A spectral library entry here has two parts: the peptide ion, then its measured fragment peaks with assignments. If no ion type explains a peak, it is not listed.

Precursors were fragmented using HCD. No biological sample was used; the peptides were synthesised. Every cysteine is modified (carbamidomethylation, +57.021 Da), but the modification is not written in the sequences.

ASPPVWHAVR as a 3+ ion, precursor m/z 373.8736
[
110.072; 12 H immonium
131.081; 41 a2+
159.076; 28 b2+
159.092; 18 W immonium
175.119; 49 y1+
228.134; 49 a3+
241.645; 17 y4++
257.161; 11 y2-NH3+
274.187; 9 y2+
294.182; 7 PPV internal
321.185; 8 y8+++
326.171; 15 y5-NH3++
334.685; 24 y5++
345.225; 41 y3+
383.206; 7 PVW internal
384.219; 14 y6++
432.745; 47 y7++
481.272; 14 y8++
482.283; 63 y4+
668.362; 100 y5+
767.430; 29 y6+
864.483; 42 y7+
]
Confidence: firm

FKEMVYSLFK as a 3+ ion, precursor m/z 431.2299
[
120.081; 68 F immonium
129.102; 46 y1-H2O+
130.086; 16 y1-NH3+
136.076; 100 Y immonium
147.113; 31 y1+
173.129; 20 SL-CO internal
201.123; 14 SL internal
223.108; 7 YS-CO internal
233.094; 11 EM-CO internal
233.165; 8 LF-CO internal
251.102; 9 YS internal
259.144; 4 b2-NH3+
261.090; 9 EM internal
261.159; 2 LF internal
276.171; 24 b2+
294.181; 61 y2+
346.176; 17 YSL-H2O internal
348.192; 2 SLF internal
360.158; 3 EMV internal
364.187; 3 YSL internal
371.176; 2 KEM-H2O internal
387.203; 6 b3-H2O+
389.187; 5 KEM internal
405.213; 19 b3+
407.265; 11 y3+
488.252; 4 KEMV internal
494.298; 29 y4+
536.254; 10 b4+
635.321; 4 b5+
639.352; 2 y5-H2O+
657.361; 10 y5+
]
Confidence: firm

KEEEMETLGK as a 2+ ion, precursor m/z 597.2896
[
129.102; 100 y1-H2O+
130.086; 11 y1-NH3+
147.113; 23 y1+
186.124; 17 y2-H2O+
187.107; 4 y2-NH3+
204.134; 72 y2+
240.134; 25 b2-H2O+
241.117; 8 b2-NH3+
258.145; 10 b2+
259.092; 4 EE internal
261.091; 5 EM internal
317.218; 22 y3+
344.127; 4 MET-H2O internal
362.140; 4 MET internal
369.177; 5 b3-H2O+
372.122; 4 EEM-H2O internal
387.188; 7 b3+
388.134; 5 EEE internal
390.134; 4 EEM internal
418.266; 29 y4+
499.205; 4 b4-NH3+
516.232; 4 b4+
519.176; 5 EEEM internal
529.298; 4 y5-H2O+
547.308; 13 y5+
588.285; 13 prec-H2O++
588.777; 61 prec-NH3++
647.270; 5 b5+
678.350; 18 y6+
759.291; 4 b6-NH3+
776.312; 12 b6+
807.394; 20 y7+
859.351; 12 b7-H2O+
860.342; 5 b7-NH3+
877.360; 18 b7+
918.423; 11 y8-H2O+
936.435; 56 y8+
972.437; 7 b8-H2O+
990.446; 12 b8+
1029.448; 4 b9-H2O+
1047.466; 16 b9+
1065.478; 66 y9+
]
Confidence: firm

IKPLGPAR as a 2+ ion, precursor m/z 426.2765
[
175.119; 3 y1+
183.149; 7 PL-CO internal
211.144; 3 PL internal
225.160; 1 b2-NH3+
242.186; 5 b2+
305.687; 24 y6++
326.182; 1 y3-NH3+
343.209; 2 y3+
361.223; 1 y7-NH3++
369.735; 5 y7++
383.203; 3 y4-NH3+
400.230; 17 y4+
513.314; 9 y5+
593.343; 4 y6-NH3+
610.367; 100 y6+
]
Confidence: firm

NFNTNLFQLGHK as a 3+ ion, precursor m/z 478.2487
[
120.081; 87 F immonium
147.113; 8 y1+
188.103; 9 NT-CO internal
216.098; 27 NT internal
234.124; 100 a2+
245.092; 10 b2-NH3+
262.119; 29 b2+
283.158; 5 y5-NH3++
284.171; 10 y2+
330.140; 7 NTN internal
341.193; 31 y3+
365.204; 16 y6++
421.748; 12 y7++
440.235; 5 y11+++
443.225; 7 NTNL internal
454.278; 39 y4+
472.576; 7 prec-NH3+++
520.288; 8 y9-H2O++
520.784; 10 y9-NH3++
529.294; 42 y9++
565.311; 25 y5-NH3+
577.310; 21 y10-H2O++
577.804; 39 y10-NH3++
582.337; 42 y5+
586.315; 66 y10++
591.256; 6 b5+
651.340; 10 y11-NH3++
659.849; 18 y11++
687.312; 7 b6-NH3+
704.336; 11 b6+
729.405; 47 y6+
842.488; 15 y7+
956.532; 16 y8+
]
Confidence: firm

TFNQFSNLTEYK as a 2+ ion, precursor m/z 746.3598
[
120.081; 6 F immonium
129.102; 3 y1-H2O+
130.086; 3 y1-NH3+
147.113; 10 y1+
221.128; 100 a2+
243.108; 30 NQ internal
249.123; 44 b2+
262.118; 5 FN internal
310.176; 26 y2+
345.156; 4 b3-H2O+
363.166; 14 b3+
390.177; 10 FNQ internal
421.208; 6 y3-H2O+
439.218; 13 y3+
473.213; 3 b4-H2O+
474.199; 5 b4-NH3+
491.225; 17 b4+
540.266; 28 y4+
556.277; 5 y9-H2O++
565.282; 4 y9++
610.299; 3 a5+
613.297; 3 y10-H2O++
613.788; 9 y10-NH3++
620.280; 3 b5-H2O+
621.267; 5 b5-NH3+
622.301; 22 y10++
638.292; 10 b5+
653.350; 9 y5+
687.319; 4 y11-NH3++
695.834; 4 y11++
737.354; 9 prec-H2O++
737.846; 18 prec-NH3++
767.392; 16 y6+
837.398; 2 y7-NH3+
854.425; 76 y7+
935.422; 3 b8-NH3+
952.455; 4 b8+
983.475; 3 y8-H2O+
1001.493; 88 y8+
1111.541; 2 y9-H2O+
1112.529; 9 y9-NH3+
1129.551; 29 y9+
1226.568; 13 y10-NH3+
1243.594; 59 y10+
]
Confidence: firm